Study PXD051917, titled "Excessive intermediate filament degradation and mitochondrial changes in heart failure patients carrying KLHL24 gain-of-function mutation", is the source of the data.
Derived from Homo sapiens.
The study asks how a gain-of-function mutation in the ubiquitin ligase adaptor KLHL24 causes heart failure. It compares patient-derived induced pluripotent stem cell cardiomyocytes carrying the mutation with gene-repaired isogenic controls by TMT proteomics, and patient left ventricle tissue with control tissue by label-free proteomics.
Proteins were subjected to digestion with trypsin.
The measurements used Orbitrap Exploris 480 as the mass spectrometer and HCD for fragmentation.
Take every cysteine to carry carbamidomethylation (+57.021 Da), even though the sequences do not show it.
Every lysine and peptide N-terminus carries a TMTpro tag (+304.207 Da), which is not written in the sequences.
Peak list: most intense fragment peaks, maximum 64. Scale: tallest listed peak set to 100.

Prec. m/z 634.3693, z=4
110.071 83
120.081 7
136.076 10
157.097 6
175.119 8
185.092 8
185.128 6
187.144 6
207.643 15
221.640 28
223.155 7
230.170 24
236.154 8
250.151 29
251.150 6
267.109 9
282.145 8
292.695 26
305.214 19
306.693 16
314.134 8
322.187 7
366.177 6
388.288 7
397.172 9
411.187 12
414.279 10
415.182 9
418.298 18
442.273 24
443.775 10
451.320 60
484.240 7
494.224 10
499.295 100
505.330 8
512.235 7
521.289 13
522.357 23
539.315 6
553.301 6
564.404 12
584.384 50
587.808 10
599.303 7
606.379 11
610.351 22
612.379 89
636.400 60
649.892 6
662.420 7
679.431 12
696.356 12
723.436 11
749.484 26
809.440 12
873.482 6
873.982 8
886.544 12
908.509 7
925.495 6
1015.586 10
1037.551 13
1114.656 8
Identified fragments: 451.320 [y1 +K]; 522.357 [y2 +A]; 636.400 [y3 +N]; 749.484 [y4 +I]; 886.544 [y5 +H]; 443.775 [y5 2+]; 1015.586 [y6 +E]; 1114.656 [y7 +V]; 649.892 [y9 2+ +AI]; 442.273 [b1 +H]; 221.640 [b1 2+]; 499.295 [b2 +G]; 250.151 [b2 2+]; 612.379 [b3 +L]; 306.693 [b3 2+]; 505.330 [y2-NH3]; 553.301 [b8-H2O 2+]; 414.279 [a1]; 584.384 [a3]; 157.097 [int PS-CO]; 185.092 [int PS]; 185.128 [int IA]; 223.155 [int HI-CO]; 251.150 [int HI]; 267.109 [int EH]; 282.145 [int PPS]; 314.134 [int PSE]; 366.177 [int VEH]; 411.187 [int PPSE]; 415.182 [int PSET]; 512.235 [int PPSET]; 599.303 [int PSETIA]; 110.071 [immonium H]; 305.214 [cleaved tag]
Interpretation: HGLPPSETIAIVEHINAK
How sure: secure
PTMs: only the fixed ones; Molecular formula: C102[13C]14H190N26[15N]4O32; Precursor mass error: -1.3 ppm; Share of listed intensity explained: 70%; Bonds covered: 11 of 17; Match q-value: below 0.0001; Protein: Pyridoxal phosphate homeostasis protein (PLPBP, O94903); Location: 154-171; Precursor neutral mass: 2533.448 Da; Stretches of unproven order: P4-I9, A10-I11